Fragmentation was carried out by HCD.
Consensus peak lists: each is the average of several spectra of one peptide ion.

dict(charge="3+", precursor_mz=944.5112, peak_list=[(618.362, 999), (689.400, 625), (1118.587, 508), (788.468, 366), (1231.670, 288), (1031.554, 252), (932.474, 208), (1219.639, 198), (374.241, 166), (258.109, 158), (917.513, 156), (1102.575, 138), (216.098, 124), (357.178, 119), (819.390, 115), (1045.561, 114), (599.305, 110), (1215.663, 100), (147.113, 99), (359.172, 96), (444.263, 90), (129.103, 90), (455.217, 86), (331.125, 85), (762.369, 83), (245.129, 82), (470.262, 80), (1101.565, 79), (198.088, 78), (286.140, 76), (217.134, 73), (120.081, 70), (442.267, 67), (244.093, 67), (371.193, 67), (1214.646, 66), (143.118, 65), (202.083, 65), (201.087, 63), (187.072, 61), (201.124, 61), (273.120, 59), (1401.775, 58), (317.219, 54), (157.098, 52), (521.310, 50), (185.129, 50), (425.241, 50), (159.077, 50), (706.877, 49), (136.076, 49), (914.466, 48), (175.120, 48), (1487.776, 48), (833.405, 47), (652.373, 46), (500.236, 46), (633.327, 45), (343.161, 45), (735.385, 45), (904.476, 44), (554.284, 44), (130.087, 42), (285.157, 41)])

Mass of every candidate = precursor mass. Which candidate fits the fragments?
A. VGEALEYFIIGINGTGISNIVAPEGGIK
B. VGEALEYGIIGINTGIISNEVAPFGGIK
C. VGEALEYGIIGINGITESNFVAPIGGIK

Answer B: VGEALEYGIIGINTGIISNEVAPFGGIK.

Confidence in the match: 0.99
Ions assigned:
- 618.362: y6
- 689.400: y7
- 1118.587: y11
- 788.468: y8
- 1231.670: y12
- 1031.554: y10
- 932.474: b9
- 374.241: y4
- 258.109: internal-GEA
- 917.513: y9
- 1102.575: b11
- 216.098: internal-NT
- 357.178: b4
- 819.390: b8
- 1045.561: b10
- 599.305: b6
- 1215.663: b12
- 147.113: y1
- 359.172: internal-PFGG
- 129.103: a2
- 331.125: internal-SNE
- 762.369: b7
- 245.129: internal-PF
- 470.262: b5
- 1101.565: y11-NH3
- 198.088: internal-NT-H2O
- 286.140: b3
- 217.134: internal-PF-CO
- 120.081: imm(F)
- 442.267: a5
- 244.093: internal-NE
- 371.193: internal-GEAL
- 1214.646: y12-NH3
- 202.083: internal-SN
- 201.087: internal-EA
- 187.072: internal-GE
- 201.124: internal-IS
- 273.120: internal-NTG
- 1401.775: y14
- 317.219: y3
- 157.098: b2
- 521.310: y5
- 185.129: internal-AL
- 159.077: internal-TG
- 136.076: imm(Y)
- 914.466: b9-H2O
- 1487.776: b15
- 343.161: internal-NEV
- 904.476: a9
- 130.087: y1-NH3
- 285.157: internal-GIN